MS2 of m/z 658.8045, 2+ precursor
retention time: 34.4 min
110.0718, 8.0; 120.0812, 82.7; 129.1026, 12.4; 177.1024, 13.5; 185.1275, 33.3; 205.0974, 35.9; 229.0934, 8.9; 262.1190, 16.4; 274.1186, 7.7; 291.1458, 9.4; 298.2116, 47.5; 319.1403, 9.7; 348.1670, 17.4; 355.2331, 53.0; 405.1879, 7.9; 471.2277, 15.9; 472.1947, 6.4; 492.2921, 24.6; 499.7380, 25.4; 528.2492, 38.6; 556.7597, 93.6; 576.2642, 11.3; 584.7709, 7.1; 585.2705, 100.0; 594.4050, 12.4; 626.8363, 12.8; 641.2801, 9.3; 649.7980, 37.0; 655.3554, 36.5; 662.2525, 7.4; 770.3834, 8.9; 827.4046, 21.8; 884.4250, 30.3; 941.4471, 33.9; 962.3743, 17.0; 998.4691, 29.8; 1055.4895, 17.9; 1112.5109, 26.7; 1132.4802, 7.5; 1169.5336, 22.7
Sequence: FGGGGGGGDYHGIR(+10)
Estimated confidence: 0.99
Alternative assignments: nothing close
Modified residues: a heavy SILAC label on R14; Chemical formula: C50[13C]6H79N15[15N]4O18; Explained intensity: 91%; Cleavages seen: 13 of 13; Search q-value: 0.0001; Precursor neutral mass: 1315.594 Da; Order not fixed by the main ion series: none
Assigned peaks: immonium H = 110.0718, immonium F = 120.0812, a2 = 177.1024, y1 = 185.1275, b2 = 205.0974, int GGGG = 229.0934, b3 = 262.1190, a4 = 291.1458, y2 = 298.2116, b4 = 319.1403, y3 = 355.2331, y9++ = 471.2277, b7-H2O = 472.1947, y4 = 492.2921, y10++ = 499.7380, y11++ = 528.2492, y12++ = 556.7597, y13-H2O++ = 576.2642, y13++ = 585.2705, precursor-H2O++ = 649.7980, y5 = 655.3554, b9 = 662.2525, y6 = 770.3834, y7 = 827.4046, y8 = 884.4250, y9 = 941.4471, b11 = 962.3743, y10 = 998.4691, y11 = 1055.4895, y12 = 1112.5109, b13 = 1132.4802, y13 = 1169.5336

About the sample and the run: The sample originates from Drosophila melanogaster. Experimental condition: strain: S2R+; material: cells; silac mix: Hakai knockdown (heavy) vs lacZ control knockdown (light), forward. The digestion used trypsin. MS instrument: Q Exactive Plus | fragmentation: HCD.